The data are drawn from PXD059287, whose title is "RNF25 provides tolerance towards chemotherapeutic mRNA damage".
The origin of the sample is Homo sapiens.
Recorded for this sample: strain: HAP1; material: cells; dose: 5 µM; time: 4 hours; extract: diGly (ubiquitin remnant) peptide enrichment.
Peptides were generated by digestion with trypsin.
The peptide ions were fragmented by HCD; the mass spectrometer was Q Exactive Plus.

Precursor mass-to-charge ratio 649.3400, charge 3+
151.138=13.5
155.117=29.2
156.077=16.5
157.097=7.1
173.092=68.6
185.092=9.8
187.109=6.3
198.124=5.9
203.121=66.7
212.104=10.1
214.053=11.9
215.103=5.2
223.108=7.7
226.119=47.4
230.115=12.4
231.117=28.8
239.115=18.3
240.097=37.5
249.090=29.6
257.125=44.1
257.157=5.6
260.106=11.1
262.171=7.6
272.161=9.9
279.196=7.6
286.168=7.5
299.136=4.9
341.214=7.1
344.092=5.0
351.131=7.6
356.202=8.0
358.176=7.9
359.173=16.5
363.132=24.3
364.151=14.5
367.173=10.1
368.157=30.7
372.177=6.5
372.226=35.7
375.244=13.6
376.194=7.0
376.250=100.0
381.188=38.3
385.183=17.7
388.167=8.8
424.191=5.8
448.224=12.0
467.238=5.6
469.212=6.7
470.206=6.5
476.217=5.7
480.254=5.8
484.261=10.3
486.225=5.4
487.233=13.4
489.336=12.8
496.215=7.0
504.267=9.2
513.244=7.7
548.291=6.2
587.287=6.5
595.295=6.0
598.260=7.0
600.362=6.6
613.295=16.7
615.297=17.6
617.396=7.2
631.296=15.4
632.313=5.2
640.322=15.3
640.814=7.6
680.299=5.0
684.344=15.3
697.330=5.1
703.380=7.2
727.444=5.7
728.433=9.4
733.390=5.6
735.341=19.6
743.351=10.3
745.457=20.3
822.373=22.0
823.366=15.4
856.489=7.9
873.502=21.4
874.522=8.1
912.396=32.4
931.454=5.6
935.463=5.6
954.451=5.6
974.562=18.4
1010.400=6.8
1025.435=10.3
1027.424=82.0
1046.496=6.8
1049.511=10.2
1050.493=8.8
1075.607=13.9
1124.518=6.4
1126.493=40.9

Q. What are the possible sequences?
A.
#1 VMQQQQQTTQQQLPQK[+4.0251] (confidence 99%)

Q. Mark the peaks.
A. y1 = 151.138 | y2 = 279.196 | y3 = 376.250 | y4 = 489.336 | y5 = 617.396 | y6 = 745.457 | y7 = 873.502 | y8 = 974.562 | y9 = 1075.607 | b2 = 231.117 | b3 = 359.173 | b4 = 487.233 | b5 = 615.297 | b6 = 743.351 | y2-NH3 = 262.171 | y5-NH3 = 600.362 | y6-NH3 = 728.433 | y7-NH3 = 856.489 | b4-NH3 = 470.206 | b5-NH3 = 598.260 | b8-H2O = 954.451 | a2 = 203.121 | int. QQQ = 385.183 | int. MQQ = 388.167 | int. QQQQ = 513.244

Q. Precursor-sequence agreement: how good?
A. Against the calculated m/z of 649.3402, the error is -0.4 ppm.